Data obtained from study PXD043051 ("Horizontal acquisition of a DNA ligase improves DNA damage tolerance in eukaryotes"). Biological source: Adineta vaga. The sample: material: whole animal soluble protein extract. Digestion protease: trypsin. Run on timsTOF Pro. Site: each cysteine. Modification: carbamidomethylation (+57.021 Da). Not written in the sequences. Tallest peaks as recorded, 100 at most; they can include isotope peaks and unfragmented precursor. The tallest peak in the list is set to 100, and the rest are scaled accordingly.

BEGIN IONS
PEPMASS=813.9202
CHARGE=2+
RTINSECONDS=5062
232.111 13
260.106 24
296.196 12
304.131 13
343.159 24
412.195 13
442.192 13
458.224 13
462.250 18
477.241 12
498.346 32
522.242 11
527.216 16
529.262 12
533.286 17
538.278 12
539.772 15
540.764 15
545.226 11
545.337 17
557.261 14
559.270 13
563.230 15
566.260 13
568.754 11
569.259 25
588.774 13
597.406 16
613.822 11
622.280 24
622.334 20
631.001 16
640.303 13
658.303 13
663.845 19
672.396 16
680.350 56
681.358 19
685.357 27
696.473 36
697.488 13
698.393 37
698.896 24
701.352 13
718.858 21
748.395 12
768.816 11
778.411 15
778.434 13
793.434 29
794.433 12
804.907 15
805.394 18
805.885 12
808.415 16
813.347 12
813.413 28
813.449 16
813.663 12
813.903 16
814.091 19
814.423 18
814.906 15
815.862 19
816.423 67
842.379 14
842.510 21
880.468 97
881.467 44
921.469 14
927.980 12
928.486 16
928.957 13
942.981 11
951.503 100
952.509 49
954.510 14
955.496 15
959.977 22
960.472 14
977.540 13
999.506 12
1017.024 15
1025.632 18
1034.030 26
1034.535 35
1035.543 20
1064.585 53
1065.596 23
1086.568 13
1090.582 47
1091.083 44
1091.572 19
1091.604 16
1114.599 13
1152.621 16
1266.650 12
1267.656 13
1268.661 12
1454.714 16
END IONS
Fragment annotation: b4-H2O at 343.159 | y3 at 462.250 | y4 at 533.286 | b6-H2O at 545.226 | b6 at 563.230 | b7-H2O at 658.303 | y5 at 680.350 | y5 13C at 681.358 | y13-H2O++ at 718.858 | y6 at 793.434 | y6 13C at 794.433 | precursor-H2O++ at 804.907 | precursor-NH3++ at 805.394 | y7 at 880.468 | y7 13C at 881.467 | y8 at 951.503 | y8 13C at 952.509 | y9 at 1064.585 | y9 13C at 1065.596 | y11 at 1266.650 | y11 13C at 1267.656 | y11 13C2 at 1268.661 | y13 at 1454.714
Peptide candidates:
* ATSTN[+0.9840]SIASIFAWTR | 65%